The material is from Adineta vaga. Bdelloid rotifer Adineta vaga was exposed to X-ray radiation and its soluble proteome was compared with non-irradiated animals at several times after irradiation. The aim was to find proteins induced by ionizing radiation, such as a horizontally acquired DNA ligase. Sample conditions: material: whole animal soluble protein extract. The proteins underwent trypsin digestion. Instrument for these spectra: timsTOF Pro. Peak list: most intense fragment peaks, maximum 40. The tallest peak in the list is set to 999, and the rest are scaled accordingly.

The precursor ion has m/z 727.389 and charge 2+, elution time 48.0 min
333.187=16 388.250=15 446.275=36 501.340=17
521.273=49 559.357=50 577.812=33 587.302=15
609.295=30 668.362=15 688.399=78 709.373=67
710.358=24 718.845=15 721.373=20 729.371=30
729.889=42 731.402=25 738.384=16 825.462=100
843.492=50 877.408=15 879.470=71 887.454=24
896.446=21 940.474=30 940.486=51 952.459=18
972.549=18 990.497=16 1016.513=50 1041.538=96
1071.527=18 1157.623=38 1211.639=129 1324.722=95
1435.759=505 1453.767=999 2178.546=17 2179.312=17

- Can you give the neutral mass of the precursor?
  1452.763 Da, where the mass equals 2 times (m/z − 1.00728).

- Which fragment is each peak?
  333.187 [y3 +TGR], 446.275 [y4 +L], 559.357 [y5 +I], 688.399 [y6 +E], 825.462 [y7 +H], 940.486 [y8 +D], 1041.538 [y9 +T], 521.273 [y9^2], 577.812 [y10^2 +L], 1211.639 [y11 +G], 1324.722 [y12 +L], 877.408 [b8-H2O], 990.497 [b9-H2O], 1453.767 [p]

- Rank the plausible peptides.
  ELGLTDHEILTGR [99%]

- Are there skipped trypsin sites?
  None.

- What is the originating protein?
  polyribonucleotide nucleotidyltransferase (XAT740_LOCUS7195, A0A813YIW5, Adineta ricciae), residues 87 to 99; it is shared, with other genes numbering 8.

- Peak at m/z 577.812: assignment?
  The peak at m/z 577.812 is y10^2: the last 10 residues (LTDHEILTGR), charge 2+.